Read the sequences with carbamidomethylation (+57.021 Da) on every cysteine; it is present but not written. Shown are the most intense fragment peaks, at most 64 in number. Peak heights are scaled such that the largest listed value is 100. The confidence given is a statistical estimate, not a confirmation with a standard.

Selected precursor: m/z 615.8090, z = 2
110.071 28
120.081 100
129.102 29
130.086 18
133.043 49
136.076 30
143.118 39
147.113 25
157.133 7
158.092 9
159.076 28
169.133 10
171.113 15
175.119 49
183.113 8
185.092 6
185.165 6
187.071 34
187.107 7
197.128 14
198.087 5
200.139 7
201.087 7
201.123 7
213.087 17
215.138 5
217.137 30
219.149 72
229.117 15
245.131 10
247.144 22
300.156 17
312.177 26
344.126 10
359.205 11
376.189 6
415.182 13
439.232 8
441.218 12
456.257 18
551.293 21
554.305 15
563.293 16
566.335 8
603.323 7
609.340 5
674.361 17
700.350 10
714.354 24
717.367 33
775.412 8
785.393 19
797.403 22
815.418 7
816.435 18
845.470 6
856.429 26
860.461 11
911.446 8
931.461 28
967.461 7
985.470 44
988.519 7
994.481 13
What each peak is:
175.12	y1 +R
312.18	y2 +H
441.22	y3 +E
554.31	y4 +I
717.37	y5 +Y
816.44	y6 +V
931.46	y7 +D
187.07	b2 +DA
300.16	b3 +L
415.18	b4 +D
158.09	y1-NH3
159.08	a2
110.07	immonium H
136.08	immonium Y
Putative peptide: DALDVYIEHR 0.99
Calculated mass: 1229.6041 Da; Error: -0.5 ppm; Cleavages seen: 8 of 9; Measured neutral mass: 1229.603 Da; Residues the ladder does not order: D1-A2

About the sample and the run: Species listed for the study: Spodoptera frugiperda and Trichoplusia ni. The sample: strain: Sf21; material: cells; extract: tryptic peptides, high pH reversed-phase prefractionated; method: MaxQuant Andromeda peak list, HCD FTMS. The sample was digested using trypsin. These are deconvoluted peaks, so an ion of higher charge, the precursor included, can appear at its 1+ m/z.